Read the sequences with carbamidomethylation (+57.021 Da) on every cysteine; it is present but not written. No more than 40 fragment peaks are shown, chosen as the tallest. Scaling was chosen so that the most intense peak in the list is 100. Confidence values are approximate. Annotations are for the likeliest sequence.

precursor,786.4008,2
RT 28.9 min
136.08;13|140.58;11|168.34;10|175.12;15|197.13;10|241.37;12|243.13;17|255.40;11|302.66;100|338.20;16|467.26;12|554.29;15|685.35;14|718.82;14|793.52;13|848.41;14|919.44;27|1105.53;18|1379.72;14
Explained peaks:
| m/z | ion |
|---|---|
| 175.12 | y1 |
| 685.35 | y5 |
| 848.41 | y6 |
| 919.44 | y7 |
| 1105.53 | y9 |
| 338.20 | b3 |
| 467.26 | b4 |
| 554.29 | b5 |
| 197.13 | a2 |
| 243.13 | internal LE |
| 136.08 | immonium Y |
Hits:
#1 (pyro)-QLLESVAYMHELR (confidence 0.99)
Formula: C70H110N18O21S | Mass error: +3.6 ppm | Share of listed intensity explained: 48% | Cleavages seen: 7 of 12 | From protein: dual-specificity kinase (LOC100822739, I1HP06) | Position in protein: 165-177 | Taxon: Brachypodium distachyon

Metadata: Organism(s): Brachypodium distachyon. Proteins were proteolysed with trypsin. Spectra were acquired by HCD fragmentation; the instrument was Q Exactive HF.